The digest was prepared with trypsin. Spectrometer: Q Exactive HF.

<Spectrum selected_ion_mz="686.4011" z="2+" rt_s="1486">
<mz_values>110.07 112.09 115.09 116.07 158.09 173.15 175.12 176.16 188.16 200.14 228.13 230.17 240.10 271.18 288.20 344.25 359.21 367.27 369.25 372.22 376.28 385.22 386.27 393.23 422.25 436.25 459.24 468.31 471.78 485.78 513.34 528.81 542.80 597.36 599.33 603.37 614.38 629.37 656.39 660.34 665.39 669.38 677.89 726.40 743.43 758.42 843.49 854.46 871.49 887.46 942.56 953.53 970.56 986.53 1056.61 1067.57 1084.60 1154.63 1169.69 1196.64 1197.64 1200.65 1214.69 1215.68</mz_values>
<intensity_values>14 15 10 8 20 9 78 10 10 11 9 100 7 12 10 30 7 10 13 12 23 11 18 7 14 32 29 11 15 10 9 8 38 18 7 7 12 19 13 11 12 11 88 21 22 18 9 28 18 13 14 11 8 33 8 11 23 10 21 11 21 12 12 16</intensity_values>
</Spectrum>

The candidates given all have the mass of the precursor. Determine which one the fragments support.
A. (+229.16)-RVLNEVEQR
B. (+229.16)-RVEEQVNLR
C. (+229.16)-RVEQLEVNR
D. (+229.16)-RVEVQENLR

B. b and y ions that find a matching peak: 5 for A, 16 for B, 6 for C and 11 for D.

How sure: confident
Matched peaks: [(230.17, "cleaved tag"), (677.89, "parent-NH3++"), (175.12, "y1"), (542.80, "b7++"), (986.53, "y8"), (436.25, "b5++"), (854.46, "b5-NH3"), (1084.60, "b7"), (743.43, "b4"), (726.40, "b4-NH3"), (158.09, "y1-NH3"), (629.37, "y5"), (758.42, "y6"), (871.49, "b5"), (386.27, "b1"), (597.36, "b3-NH3"), (112.09, "immonium R-NH3"), (942.56, "a6"), (887.46, "y7"), (614.38, "b3"), (271.18, "y2-NH3"), (372.22, "b4++"), (200.14, "int. QV-CO"), (385.22, "y3-NH3"), (1067.57, "b7-NH3"), (468.31, "b2-NH3"), (953.53, "b6-NH3"), (288.20, "y2"), (485.78, "b6++"), (228.13, "int. QV"), (843.49, "a5"), (1056.61, "a7"), (970.56, "b6")]